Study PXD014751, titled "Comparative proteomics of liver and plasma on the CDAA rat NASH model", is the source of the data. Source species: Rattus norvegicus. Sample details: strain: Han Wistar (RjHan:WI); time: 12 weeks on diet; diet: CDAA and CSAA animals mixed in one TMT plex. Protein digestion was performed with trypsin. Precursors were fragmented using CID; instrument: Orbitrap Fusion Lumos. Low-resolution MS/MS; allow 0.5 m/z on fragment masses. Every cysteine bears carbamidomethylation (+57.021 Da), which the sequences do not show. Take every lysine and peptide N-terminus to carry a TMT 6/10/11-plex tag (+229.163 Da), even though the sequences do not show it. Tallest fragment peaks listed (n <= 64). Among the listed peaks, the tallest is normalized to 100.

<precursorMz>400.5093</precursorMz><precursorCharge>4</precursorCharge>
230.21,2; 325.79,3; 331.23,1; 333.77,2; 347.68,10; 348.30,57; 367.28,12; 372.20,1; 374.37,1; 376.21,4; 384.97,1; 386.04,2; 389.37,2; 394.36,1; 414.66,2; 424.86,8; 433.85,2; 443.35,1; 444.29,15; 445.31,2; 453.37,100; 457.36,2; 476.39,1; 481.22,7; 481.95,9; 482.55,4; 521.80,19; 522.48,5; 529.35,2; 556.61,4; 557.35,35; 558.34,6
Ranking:
#1 TLIHGDKK | very high, 99%
Mass error: -2.7 ppm
Observed mass: 1598.008 Da
Specificity: one end was not made by the enzyme
Explained peaks: b_4++ = 347.68; y_2++ or b_5-H2O++ = 367.28; b_6++ = 433.85; b_2+ = 444.29; b_2+ M+1 = 445.31; y_4++ = 453.37; y_5++ = 521.80; a_3+ = 529.35; b_3+ = 557.35; b_3+ M+1 = 558.34